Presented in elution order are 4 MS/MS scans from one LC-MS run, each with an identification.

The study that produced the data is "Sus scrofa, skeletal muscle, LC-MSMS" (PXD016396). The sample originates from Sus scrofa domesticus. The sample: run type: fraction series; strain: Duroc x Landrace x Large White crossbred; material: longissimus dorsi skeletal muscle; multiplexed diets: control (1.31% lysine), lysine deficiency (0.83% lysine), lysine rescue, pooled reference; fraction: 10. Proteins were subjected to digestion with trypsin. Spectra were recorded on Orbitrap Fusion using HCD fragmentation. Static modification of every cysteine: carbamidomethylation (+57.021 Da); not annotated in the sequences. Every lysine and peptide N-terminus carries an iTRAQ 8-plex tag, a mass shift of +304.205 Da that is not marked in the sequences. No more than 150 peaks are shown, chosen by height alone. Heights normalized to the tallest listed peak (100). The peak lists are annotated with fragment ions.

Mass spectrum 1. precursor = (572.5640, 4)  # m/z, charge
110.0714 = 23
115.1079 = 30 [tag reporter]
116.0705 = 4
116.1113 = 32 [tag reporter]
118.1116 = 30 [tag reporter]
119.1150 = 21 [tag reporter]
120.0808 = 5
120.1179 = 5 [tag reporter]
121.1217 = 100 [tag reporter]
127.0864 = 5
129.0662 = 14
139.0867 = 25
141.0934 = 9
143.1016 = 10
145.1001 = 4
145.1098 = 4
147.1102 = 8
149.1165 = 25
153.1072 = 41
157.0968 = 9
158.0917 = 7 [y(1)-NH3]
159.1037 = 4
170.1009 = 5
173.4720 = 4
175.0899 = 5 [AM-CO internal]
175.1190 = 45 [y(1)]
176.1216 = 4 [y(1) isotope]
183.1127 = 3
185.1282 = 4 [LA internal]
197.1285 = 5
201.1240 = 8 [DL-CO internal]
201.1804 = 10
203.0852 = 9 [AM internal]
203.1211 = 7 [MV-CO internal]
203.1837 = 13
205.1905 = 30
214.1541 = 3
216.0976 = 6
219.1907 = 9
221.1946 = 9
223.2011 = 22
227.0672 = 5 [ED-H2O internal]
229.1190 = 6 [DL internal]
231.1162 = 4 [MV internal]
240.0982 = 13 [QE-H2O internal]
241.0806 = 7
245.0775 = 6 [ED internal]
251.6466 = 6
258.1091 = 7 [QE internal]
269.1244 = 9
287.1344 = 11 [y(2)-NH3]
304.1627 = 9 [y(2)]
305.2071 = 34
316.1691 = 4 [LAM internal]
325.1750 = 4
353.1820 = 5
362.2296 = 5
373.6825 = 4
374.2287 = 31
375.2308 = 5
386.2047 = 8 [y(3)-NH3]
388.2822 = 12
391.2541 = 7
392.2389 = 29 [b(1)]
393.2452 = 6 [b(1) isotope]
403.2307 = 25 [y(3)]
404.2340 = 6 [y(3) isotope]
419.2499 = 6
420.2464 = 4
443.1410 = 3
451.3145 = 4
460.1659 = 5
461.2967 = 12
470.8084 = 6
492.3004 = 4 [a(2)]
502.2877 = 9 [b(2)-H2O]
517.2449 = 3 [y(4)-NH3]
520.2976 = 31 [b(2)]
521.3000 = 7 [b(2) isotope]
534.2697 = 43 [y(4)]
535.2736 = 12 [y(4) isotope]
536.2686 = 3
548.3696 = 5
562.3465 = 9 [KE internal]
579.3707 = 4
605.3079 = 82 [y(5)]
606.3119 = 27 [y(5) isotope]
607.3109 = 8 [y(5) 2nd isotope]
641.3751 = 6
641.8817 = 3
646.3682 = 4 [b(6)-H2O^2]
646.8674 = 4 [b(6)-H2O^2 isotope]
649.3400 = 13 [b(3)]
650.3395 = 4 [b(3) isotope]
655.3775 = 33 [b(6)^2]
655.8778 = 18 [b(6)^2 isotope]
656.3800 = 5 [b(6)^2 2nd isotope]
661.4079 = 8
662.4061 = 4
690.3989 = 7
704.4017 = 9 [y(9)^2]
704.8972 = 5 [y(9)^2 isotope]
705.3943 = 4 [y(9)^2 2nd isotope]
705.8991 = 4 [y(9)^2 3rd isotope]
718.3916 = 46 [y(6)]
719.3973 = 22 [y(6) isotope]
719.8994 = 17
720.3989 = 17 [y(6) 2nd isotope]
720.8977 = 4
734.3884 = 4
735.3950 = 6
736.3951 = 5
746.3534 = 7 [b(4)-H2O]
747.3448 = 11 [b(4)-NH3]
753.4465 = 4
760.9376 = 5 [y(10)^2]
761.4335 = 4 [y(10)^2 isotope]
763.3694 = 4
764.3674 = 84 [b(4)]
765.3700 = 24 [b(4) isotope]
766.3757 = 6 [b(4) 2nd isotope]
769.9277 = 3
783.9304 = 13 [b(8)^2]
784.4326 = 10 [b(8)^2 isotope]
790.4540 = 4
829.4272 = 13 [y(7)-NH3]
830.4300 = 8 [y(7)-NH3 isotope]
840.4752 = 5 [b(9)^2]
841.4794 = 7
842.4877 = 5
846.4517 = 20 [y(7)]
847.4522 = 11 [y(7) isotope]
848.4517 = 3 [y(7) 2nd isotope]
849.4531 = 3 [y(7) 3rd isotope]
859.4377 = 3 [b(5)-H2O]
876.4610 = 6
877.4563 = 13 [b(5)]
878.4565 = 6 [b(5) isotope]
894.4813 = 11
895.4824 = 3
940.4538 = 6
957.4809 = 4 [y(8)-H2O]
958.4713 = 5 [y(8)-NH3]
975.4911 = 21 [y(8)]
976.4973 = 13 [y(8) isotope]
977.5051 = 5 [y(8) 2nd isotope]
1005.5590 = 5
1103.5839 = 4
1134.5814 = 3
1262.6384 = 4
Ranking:
#1 SQEDLKEQLAMVER picked at isotope +3 - very strong, 99%

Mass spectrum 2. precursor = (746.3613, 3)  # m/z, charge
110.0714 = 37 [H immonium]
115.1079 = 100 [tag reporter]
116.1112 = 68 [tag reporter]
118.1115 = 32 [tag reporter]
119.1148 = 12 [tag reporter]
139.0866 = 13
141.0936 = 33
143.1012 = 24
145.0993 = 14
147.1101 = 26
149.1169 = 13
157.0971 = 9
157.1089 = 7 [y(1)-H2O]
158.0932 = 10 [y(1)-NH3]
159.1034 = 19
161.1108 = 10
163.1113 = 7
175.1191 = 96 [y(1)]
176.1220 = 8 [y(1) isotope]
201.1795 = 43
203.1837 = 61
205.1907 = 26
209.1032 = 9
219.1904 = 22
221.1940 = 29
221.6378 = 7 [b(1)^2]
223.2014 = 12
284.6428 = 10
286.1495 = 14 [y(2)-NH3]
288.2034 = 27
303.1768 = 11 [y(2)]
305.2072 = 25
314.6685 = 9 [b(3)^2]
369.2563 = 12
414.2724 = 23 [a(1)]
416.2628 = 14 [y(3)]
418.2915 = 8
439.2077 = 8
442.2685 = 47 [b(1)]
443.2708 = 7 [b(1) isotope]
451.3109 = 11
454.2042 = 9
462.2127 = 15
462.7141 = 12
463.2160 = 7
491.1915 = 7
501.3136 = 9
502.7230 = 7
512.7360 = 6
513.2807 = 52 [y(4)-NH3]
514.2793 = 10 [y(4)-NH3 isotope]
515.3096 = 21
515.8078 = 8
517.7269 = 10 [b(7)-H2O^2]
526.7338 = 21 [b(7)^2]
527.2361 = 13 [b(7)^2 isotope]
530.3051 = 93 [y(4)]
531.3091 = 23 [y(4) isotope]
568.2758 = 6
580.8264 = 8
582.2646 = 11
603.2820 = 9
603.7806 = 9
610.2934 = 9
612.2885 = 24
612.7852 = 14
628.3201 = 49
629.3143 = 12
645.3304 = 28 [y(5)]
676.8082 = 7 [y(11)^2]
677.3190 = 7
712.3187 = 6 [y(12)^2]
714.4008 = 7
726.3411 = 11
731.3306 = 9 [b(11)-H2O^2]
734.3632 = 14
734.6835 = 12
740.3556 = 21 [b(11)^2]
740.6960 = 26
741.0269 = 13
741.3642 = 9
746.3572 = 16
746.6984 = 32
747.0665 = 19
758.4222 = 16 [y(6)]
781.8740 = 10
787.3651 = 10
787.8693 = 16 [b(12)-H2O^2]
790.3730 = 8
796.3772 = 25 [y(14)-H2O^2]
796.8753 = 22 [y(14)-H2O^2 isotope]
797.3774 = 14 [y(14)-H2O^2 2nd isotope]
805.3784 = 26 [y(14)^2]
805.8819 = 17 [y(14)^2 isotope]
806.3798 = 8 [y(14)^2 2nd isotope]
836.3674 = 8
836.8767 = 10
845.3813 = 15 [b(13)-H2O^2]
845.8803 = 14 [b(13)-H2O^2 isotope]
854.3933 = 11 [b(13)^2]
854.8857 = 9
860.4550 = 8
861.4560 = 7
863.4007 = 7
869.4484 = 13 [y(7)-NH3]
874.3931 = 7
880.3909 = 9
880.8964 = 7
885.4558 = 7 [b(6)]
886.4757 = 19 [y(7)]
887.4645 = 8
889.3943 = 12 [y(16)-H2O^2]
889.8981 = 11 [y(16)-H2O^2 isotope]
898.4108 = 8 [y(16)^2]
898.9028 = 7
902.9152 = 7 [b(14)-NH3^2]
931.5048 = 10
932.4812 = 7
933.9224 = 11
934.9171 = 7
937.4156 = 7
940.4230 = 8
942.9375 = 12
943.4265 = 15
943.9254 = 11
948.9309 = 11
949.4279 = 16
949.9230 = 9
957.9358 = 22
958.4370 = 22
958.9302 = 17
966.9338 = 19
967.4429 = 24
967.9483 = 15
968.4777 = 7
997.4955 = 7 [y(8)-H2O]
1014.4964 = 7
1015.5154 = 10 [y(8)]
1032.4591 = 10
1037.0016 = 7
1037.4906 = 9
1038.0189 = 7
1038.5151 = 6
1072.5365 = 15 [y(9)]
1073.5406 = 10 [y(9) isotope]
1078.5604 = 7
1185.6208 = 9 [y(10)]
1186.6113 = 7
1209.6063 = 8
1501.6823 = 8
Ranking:
#1 HADSVAELGEQIDNLQR, carrying a potassium ion in place of a proton (+37.956 Da) at an undetermined site - strong, 90%

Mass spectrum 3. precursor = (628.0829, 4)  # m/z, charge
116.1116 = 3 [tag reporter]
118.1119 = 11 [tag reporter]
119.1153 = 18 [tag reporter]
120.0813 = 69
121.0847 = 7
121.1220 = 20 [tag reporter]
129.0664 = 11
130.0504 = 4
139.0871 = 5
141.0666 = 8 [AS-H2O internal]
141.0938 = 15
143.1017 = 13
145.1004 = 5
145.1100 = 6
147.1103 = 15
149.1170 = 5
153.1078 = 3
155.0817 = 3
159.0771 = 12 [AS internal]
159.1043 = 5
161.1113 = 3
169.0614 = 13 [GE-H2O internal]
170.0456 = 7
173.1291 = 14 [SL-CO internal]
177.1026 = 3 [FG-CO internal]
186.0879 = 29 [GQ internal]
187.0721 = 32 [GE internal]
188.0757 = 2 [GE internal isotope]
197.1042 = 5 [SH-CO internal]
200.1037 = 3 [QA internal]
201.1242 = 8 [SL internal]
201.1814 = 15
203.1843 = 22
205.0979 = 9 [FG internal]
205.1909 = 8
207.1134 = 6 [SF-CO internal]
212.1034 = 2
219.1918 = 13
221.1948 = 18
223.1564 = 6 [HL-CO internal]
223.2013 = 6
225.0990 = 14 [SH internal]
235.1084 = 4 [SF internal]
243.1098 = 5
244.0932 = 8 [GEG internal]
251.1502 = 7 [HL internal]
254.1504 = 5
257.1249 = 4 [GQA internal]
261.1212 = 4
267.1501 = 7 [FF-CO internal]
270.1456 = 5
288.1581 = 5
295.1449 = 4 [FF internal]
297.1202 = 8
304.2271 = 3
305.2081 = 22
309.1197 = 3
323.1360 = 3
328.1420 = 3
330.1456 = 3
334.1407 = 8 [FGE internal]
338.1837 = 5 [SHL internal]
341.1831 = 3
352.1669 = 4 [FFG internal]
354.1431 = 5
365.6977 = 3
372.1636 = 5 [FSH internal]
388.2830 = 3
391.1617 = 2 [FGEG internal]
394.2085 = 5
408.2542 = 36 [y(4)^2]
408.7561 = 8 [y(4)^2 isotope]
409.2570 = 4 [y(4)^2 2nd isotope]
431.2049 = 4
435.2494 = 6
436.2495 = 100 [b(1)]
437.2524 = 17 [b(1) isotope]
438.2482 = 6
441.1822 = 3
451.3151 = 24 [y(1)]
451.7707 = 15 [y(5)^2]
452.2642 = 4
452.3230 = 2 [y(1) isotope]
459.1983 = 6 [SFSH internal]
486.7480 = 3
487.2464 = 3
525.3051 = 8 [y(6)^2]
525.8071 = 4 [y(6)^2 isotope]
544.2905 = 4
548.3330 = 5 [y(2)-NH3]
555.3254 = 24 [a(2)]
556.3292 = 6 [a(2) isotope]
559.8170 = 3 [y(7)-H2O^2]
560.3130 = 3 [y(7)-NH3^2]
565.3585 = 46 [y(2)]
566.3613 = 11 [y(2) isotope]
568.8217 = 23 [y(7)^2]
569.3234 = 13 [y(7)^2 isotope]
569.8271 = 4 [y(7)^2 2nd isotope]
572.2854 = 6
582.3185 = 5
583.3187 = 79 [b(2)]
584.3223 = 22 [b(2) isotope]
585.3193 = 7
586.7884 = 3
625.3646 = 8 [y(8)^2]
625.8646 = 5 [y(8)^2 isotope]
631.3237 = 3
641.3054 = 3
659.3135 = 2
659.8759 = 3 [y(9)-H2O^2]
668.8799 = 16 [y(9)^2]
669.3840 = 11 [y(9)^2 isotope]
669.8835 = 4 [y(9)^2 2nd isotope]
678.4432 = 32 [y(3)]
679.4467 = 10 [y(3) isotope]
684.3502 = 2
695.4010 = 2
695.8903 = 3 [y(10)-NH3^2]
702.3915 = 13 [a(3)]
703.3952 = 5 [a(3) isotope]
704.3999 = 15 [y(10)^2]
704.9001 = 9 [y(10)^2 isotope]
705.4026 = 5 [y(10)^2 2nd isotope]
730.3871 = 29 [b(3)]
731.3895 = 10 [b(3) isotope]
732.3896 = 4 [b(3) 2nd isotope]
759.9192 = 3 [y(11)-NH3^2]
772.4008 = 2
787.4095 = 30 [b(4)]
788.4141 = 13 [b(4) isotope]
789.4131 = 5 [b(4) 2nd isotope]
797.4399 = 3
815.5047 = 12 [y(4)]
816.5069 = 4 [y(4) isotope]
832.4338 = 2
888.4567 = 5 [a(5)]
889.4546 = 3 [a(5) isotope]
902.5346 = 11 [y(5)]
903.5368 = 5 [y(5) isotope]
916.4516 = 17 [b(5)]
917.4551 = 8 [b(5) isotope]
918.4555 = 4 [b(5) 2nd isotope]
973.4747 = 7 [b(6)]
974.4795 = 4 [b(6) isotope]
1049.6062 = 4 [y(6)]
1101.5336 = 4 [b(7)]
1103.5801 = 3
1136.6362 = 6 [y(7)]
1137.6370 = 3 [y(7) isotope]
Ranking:
#1 MFFGEGQASLSFSHLNK picked at isotope +1 - very strong, 99%

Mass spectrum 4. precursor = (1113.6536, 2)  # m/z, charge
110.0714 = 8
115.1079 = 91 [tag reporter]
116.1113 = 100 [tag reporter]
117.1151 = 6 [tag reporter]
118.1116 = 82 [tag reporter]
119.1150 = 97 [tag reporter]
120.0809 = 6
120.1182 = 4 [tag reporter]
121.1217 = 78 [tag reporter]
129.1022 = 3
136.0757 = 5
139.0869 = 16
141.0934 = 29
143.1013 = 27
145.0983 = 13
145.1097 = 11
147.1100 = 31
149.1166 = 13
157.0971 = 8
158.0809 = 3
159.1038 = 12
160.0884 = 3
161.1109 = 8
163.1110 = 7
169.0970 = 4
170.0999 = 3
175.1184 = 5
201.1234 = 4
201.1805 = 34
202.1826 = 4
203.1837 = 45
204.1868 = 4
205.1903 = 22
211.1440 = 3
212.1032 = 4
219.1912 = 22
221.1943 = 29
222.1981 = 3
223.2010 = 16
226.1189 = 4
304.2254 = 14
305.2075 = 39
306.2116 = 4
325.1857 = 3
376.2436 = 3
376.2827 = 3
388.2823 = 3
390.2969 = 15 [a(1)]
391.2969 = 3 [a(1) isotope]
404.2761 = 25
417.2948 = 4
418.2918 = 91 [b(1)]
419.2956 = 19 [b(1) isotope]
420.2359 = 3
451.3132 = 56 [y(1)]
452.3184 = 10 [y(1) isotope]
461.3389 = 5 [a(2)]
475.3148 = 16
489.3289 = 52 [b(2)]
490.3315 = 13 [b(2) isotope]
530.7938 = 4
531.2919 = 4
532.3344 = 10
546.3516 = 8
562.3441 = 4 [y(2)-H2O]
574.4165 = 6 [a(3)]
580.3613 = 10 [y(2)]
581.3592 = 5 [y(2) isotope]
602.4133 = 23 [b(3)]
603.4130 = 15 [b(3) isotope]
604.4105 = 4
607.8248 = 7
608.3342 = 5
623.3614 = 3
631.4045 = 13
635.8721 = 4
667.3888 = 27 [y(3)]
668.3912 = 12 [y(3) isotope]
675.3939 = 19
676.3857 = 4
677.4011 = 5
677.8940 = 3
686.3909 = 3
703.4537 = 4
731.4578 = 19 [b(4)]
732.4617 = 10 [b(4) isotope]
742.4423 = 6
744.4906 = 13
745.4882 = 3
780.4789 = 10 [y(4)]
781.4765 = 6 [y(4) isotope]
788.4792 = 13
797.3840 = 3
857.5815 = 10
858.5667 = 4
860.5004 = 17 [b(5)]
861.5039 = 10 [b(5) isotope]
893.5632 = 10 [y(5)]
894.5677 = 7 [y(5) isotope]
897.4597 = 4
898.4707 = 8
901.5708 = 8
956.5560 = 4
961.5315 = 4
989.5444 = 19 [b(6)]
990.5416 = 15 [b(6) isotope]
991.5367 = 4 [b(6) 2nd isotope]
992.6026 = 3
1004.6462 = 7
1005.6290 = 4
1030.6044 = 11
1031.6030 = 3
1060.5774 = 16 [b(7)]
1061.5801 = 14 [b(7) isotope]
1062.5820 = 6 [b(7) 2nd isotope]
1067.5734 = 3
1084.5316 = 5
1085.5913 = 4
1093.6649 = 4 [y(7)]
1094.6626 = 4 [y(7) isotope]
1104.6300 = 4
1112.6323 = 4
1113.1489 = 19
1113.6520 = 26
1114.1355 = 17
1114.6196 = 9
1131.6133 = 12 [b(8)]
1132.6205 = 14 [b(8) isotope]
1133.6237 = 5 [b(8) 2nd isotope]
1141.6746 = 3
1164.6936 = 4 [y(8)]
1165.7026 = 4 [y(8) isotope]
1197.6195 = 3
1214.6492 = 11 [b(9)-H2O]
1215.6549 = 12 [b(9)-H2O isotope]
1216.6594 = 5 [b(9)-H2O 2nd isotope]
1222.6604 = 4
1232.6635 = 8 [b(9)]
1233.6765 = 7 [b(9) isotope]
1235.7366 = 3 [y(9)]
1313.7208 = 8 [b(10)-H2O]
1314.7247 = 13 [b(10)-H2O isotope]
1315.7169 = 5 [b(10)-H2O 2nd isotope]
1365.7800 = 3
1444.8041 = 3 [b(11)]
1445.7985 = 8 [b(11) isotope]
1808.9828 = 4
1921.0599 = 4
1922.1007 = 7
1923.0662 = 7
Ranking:
#1 LALEEEAATVLISEK picked at isotope +2 - very strong, 99%